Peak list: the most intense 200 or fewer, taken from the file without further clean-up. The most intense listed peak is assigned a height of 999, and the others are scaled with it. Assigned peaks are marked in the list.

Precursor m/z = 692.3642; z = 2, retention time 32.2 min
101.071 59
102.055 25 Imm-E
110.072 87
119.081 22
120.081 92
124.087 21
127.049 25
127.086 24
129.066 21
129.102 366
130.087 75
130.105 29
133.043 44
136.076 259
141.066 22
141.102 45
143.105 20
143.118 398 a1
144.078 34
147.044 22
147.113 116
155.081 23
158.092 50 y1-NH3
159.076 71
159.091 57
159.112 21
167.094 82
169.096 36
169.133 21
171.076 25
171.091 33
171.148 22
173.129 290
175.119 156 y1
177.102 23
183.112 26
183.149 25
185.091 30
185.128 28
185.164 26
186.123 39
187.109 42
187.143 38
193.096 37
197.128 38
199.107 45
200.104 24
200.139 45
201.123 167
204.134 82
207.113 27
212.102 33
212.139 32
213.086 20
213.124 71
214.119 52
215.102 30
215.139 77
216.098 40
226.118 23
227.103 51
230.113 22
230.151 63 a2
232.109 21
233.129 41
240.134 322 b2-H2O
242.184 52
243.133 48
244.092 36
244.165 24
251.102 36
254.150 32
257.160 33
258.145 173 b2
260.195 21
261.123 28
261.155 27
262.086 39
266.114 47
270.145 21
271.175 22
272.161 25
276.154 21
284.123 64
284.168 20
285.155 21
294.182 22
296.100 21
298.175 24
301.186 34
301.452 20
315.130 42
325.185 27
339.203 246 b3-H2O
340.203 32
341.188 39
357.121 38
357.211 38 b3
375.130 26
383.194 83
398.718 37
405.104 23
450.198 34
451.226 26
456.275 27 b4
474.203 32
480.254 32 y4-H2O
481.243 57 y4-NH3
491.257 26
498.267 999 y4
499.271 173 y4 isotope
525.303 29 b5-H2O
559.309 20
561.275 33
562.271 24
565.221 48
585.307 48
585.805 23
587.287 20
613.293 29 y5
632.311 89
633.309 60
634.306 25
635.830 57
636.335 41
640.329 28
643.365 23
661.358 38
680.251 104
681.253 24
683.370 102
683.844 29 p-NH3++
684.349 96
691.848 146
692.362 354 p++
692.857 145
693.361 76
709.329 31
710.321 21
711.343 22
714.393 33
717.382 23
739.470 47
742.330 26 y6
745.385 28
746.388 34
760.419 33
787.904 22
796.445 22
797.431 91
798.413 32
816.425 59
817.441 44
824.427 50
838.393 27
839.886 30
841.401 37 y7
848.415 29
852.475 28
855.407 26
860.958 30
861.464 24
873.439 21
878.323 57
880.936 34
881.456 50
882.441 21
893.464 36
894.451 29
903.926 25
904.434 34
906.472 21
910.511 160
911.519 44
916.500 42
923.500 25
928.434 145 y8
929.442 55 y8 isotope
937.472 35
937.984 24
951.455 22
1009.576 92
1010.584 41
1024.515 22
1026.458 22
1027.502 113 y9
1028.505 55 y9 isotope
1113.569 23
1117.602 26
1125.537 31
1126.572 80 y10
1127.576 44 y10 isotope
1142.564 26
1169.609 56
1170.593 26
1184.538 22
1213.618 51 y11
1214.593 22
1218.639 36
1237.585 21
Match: (cam)-LSVVSVEDPPER (less likely, 35%)
Measured neutral mass: 1382.714 Da

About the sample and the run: The sample is from Equus caballus. The study examines how the proteome and transcriptome of the equine embryo change during maternal recognition of pregnancy. Embryos were collected by uterine flushing from mares on days 10 to 13 after ovulation, and proteins were compared mainly between small (≤5 mm) and large (≥7 mm) embryos. Sample details: material: embryo (conceptus). The enzyme used for digestion was trypsin. Fragmentation by HCD; spectra measured on Q Exactive HF.